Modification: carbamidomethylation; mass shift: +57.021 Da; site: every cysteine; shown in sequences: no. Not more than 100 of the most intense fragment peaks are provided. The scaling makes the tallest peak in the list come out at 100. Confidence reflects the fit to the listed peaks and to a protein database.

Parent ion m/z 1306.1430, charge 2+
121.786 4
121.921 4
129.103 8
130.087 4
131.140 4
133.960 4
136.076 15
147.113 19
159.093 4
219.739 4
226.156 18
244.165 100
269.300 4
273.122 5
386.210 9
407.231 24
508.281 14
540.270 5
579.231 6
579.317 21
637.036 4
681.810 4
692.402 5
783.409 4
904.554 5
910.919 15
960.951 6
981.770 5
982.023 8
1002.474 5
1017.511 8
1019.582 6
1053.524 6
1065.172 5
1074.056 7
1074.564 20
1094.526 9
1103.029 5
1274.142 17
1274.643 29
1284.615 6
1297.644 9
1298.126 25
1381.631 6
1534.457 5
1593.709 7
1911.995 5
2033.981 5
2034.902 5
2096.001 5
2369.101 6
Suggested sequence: YWDNVEAFQARPDDLVIATYPK (prob. 0.99)
Modifications: none
Cleavages seen: 11 of 21
Source protein: Sulfotransferase 1E1 (SULT1E1, P49888)
Protein positions: 26-47
Protein's organism: Homo sapiens
Precursor neutral mass: 2610.271 Da
Residues whose order the peaks leave open: Y1-D3, V5-D13
Ion assignments:
147.113 → y1
244.165 → y2
407.231 → y3
508.281 → y4
579.317 → y5
692.402 → y6
904.554 → y8
1019.582 → y9
1074.056 → y19++
579.231 → b4
910.919 → b15++
1103.029 → b19++
129.103 → y1-H2O
130.087 → y1-NH3
226.156 → y2-H2O
681.810 → b11-H2O++
1094.526 → b19-NH3++
1297.644 → precursor-NH3++
540.270 → PDDLV internal
136.076 → Imm-Y
159.093 → Imm-W

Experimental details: Sample: Homo sapiens. Recorded for this sample: method: Q Exactive, LC-MS/MS. Enzyme: trypsin. Ions fragmented via HCD.